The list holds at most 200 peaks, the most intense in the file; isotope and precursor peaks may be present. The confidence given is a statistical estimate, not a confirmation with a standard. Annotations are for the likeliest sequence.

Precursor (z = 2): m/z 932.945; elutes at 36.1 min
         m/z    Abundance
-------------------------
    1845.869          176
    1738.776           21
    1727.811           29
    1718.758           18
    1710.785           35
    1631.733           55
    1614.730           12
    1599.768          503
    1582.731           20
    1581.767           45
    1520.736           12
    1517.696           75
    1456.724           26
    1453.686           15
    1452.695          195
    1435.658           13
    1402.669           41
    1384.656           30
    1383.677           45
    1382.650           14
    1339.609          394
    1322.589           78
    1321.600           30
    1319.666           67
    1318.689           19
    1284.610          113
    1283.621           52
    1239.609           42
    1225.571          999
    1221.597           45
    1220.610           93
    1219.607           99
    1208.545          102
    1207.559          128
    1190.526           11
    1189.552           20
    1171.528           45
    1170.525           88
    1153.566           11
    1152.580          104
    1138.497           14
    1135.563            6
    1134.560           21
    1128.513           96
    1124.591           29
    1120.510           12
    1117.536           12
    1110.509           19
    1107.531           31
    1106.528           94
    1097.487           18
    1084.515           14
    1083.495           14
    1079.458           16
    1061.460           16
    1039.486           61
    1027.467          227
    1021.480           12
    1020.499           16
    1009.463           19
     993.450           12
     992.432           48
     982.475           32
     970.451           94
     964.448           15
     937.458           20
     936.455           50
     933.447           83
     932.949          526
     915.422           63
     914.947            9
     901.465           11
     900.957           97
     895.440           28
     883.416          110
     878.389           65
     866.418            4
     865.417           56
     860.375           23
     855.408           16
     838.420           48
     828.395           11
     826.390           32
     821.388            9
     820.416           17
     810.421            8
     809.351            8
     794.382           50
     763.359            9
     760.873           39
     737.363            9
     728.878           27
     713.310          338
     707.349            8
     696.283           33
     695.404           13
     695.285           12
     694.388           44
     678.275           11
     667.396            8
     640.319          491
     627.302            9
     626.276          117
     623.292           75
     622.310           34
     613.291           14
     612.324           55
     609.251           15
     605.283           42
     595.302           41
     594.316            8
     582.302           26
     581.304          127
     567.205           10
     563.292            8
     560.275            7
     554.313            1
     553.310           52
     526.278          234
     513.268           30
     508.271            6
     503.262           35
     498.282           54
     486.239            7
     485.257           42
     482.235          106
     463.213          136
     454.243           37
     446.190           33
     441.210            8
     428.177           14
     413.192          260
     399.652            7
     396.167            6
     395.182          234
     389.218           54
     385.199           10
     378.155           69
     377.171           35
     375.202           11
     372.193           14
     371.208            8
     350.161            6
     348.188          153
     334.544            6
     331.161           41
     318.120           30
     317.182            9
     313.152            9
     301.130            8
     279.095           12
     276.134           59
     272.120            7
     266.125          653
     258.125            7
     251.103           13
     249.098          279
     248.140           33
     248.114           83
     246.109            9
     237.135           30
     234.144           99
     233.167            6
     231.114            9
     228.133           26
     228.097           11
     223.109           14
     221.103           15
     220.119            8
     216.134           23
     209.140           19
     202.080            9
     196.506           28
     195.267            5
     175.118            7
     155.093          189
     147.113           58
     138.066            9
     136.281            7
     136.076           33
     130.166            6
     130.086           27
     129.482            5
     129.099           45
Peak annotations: y(1) 147.113 | y(2) 234.144 | y(3) 348.188 | y(4) 463.213 | y(5) 626.276 | y(6) 713.310 | y(7) 826.390 | y(8) 883.416 | y(9) 970.451 | y(10) 1027.467 | y(11) 1128.513 | y(12) 1225.571 | y(12)(2+) 613.291 | y(13) 1339.609 | y(14) 1452.695 | y(15) 1599.768 | y(16) 1727.811 | b(2) 266.125 | b(3) 413.192 | b(4) 526.278 | b(5) 640.319 | b(6) 737.363 | b(7) 838.420 | b(8) 895.440 | b(9) 982.475 | b(10) 1039.486 | b(11) 1152.580 | b(12) 1239.609 | b(13) 1402.669 | b(14) 1517.696 | b(15) 1631.733 | b(16) 1718.758 | y(1)-17 130.086 | y(2)-18 216.134 | y(3)-17 331.161 | y(4)-17 446.190 | y(5)-17 609.251 | y(6)-17 696.283 | y(10)-18 1009.463 | y(11)-18 1110.509 | y(12)-18 1207.559 | y(12)-17 1208.545 | y(13)-18 1321.600 | y(13)-17 1322.589 | y(14)-17 1435.658 | y(15)-18 1581.767 | y(15)-17 1582.731 | y(16)-17 1710.785 | y(16)-18(2+) 855.408 | b(2)-18 248.114 | b(2)-17 249.098 | b(3)-18 395.182 | b(3)-17 396.167 | b(4)-18 508.271 | b(5)-18 622.310 | b(5)-17 623.292 | b(7)-18 820.416 | b(7)-17 821.388 | b(10)-18 1021.480 | b(11)-18 1134.560 | b(12)-18 1221.597 | b(13)-18 1384.656 | b(15)-17 1614.730 | a(3) 385.199 | a(4) 498.282 | a(5) 612.324 | a(7) 810.421 | precursor(2+) 932.949 | internal-NS 202.080 | internal-SY-28 223.109 | internal-LN 228.133 | internal-QF-28 248.140 | internal-SY 251.103 | internal-QF 276.134 | internal-YD 279.095 | internal-NPT 313.152 | internal-FLN 375.202 | internal-QFL 389.218 | internal-QFLN 503.262 | internal-PTGSGI 513.268 | immonium Y 136.076 | precursor(2+) iso1 933.447 | b(11)-18 iso1 1135.563
Peptide candidates:
#1 HQFLNPTGSGISYDNSK, 99%
Mods: none
Elemental formula: C81H121N23O28
Theoretical neutral mass: 1863.8751 Da
Intensity explained: 73%
Bonds covered: 16 of 16
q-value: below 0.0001
Species: Sordaria macrospora
Stretches of unproven order: none
Probable second peptide in the scan: STGVHVLSM[+15.9949]AASGSSGMLR (2+), giving y(1) 175.118 | b(3) 246.109 | b(5) 482.235 | y(5) 563.292 | b(6) 581.304 | b(7) 694.388 | y(7) 707.349 | y(8) 794.382 | y(9) 865.417 | y(10) 936.455 | y(11) 1083.495 | y(12) 1170.525

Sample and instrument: The sample was prepared from Sordaria macrospora. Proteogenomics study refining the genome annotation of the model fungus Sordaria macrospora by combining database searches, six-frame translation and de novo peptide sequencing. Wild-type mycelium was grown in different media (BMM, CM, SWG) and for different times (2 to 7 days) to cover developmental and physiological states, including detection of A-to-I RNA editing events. Sample details: strain: R19027 (wild type); genotype: wild type; genome: PRJNA391581; material: mycelium; time: 7 days; medium: BMM liquid medium; method: trypsin digestion, pH 8. Proteolysis was carried out with trypsin.